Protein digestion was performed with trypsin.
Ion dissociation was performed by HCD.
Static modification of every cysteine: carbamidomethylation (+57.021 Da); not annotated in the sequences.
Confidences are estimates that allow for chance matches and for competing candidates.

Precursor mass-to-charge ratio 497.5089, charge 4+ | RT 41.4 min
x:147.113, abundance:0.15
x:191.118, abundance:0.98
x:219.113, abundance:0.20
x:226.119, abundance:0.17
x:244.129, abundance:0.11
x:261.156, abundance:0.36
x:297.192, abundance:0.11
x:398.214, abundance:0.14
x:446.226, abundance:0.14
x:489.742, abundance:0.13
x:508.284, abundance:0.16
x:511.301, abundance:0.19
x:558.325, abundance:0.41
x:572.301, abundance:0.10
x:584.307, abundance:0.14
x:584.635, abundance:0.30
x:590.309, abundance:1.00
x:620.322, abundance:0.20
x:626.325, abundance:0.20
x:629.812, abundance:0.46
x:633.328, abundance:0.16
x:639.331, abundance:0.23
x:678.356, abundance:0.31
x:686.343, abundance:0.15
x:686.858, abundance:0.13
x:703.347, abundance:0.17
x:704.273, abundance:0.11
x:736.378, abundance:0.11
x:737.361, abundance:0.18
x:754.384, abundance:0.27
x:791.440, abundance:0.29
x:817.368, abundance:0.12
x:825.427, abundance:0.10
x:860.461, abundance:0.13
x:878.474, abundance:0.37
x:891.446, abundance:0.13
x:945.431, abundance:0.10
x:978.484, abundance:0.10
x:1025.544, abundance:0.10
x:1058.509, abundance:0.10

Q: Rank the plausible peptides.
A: AFSYRSALLSHQDIHNK
Confidence in the match: confident

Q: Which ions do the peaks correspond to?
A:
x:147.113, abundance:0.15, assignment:y1
x:191.118, abundance:0.98, assignment:a2
x:219.113, abundance:0.20, assignment:b2
x:226.119, abundance:0.17, assignment:n/a
x:244.129, abundance:0.11, assignment:y2-NH3
x:261.156, abundance:0.36, assignment:y2
x:297.192, abundance:0.11, assignment:n/a
x:398.214, abundance:0.14, assignment:y3
x:446.226, abundance:0.14, assignment:y7++
x:489.742, abundance:0.13, assignment:y8++
x:508.284, abundance:0.16, assignment:n/a
x:511.301, abundance:0.19, assignment:y4
x:558.325, abundance:0.41, assignment:n/a
x:572.301, abundance:0.10, assignment:n/a
x:584.307, abundance:0.14, assignment:n/a
x:584.635, abundance:0.30, assignment:n/a
x:590.309, abundance:1.00, assignment:y15+++
x:620.322, abundance:0.20, assignment:n/a
x:626.325, abundance:0.20, assignment:y5
x:629.812, abundance:0.46, assignment:n/a
x:633.328, abundance:0.16, assignment:n/a
x:639.331, abundance:0.23, assignment:y16+++
x:678.356, abundance:0.31, assignment:n/a
x:686.343, abundance:0.15, assignment:n/a
x:686.858, abundance:0.13, assignment:n/a
x:703.347, abundance:0.17, assignment:n/a
x:704.273, abundance:0.11, assignment:n/a
x:736.378, abundance:0.11, assignment:y6-H2O
x:737.361, abundance:0.18, assignment:y6-NH3
x:754.384, abundance:0.27, assignment:y6
x:791.440, abundance:0.29, assignment:n/a
x:817.368, abundance:0.12, assignment:n/a
x:825.427, abundance:0.10, assignment:n/a
x:860.461, abundance:0.13, assignment:n/a
x:878.474, abundance:0.37, assignment:n/a
x:891.446, abundance:0.13, assignment:y7
x:945.431, abundance:0.10, assignment:n/a
x:978.484, abundance:0.10, assignment:y8
x:1025.544, abundance:0.10, assignment:n/a
x:1058.509, abundance:0.10, assignment:n/a

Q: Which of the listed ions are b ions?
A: b2.

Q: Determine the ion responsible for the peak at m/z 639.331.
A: m/z 639.331 is assigned as y16+++, that is, the last 16 residues (FSYRSALLSHQDIHNK), charge 3+.

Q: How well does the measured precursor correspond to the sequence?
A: The expected m/z is 497.5091, making the error -0.3 ppm.

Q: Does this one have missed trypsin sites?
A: 1; cleavage was missed after R5.